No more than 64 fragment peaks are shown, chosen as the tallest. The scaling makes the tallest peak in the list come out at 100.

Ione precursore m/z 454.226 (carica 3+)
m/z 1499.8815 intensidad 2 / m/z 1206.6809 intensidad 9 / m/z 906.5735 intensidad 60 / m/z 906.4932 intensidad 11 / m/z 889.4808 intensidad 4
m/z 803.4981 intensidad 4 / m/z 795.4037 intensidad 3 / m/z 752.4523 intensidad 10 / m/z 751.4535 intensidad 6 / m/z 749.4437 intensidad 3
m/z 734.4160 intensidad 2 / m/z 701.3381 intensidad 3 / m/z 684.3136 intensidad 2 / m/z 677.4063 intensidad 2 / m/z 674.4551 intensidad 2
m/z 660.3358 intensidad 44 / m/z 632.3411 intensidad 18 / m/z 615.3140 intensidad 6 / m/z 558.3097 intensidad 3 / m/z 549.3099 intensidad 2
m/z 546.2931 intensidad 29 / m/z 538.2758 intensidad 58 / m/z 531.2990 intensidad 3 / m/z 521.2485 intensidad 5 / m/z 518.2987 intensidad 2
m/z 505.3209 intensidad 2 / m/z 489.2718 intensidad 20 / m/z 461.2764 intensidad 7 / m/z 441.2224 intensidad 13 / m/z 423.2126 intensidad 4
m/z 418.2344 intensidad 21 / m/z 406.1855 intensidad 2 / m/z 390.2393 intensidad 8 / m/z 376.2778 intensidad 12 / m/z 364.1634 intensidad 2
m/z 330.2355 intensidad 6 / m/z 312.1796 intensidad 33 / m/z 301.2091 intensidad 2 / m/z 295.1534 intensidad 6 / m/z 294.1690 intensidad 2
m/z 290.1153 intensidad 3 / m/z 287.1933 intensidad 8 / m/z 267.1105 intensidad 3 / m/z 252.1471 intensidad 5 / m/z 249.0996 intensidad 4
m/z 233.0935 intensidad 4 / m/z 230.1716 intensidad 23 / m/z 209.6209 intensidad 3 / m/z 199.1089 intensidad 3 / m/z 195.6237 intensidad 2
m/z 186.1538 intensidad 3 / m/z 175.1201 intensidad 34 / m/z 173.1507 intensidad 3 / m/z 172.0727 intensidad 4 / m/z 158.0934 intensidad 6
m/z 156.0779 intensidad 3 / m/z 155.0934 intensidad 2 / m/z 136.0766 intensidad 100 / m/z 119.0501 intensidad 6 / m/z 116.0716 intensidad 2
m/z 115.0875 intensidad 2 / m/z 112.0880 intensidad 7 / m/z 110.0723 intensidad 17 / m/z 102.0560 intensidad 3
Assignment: (tmt)-GMAGNYPEHR
How sure: high
Competing matches: n/a
Explained intensity: 71%
Cleavages seen: 9 of 9
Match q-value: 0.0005
Source protein: Elongation factor G (fusA, Q0K611)
Neutral mass: 1359.656 Da
Residues whose order the peaks leave open: none
Marked peaks:
102.0560 → imm E
110.0723 → imm H
112.0880 → imm R-NH3
136.0766 → imm Y
158.0934 → y1-NH3
172.0727 → GN internal
175.1201 → y1
230.1716 → intact tag
249.0996 → EH-H2O internal
267.1105 → EH internal
287.1933 → b1
294.1690 → y2-H2O
295.1534 → y2-NH3
312.1796 → y2
364.1634 → PEH internal
390.2393 → a2
418.2344 → b2
423.2126 → y3-H2O
441.2224 → y3
461.2764 → a3
489.2718 → b3
518.2987 → a4
521.2485 → y4-NH3
538.2758 → y4
546.2931 → b4
632.3411 → a5
660.3358 → b5
684.3136 → y5-NH3
701.3381 → y5

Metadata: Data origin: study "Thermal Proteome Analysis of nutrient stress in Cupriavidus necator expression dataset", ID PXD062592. The sample was obtained from Cupriavidus necator H16. Sample details: strain: H16; material: cells. Protease for the digest: trypsin. The measurements were made on Q Exactive. Fragment peaks have been charge-reduced to 1+ wherever their charge could be determined.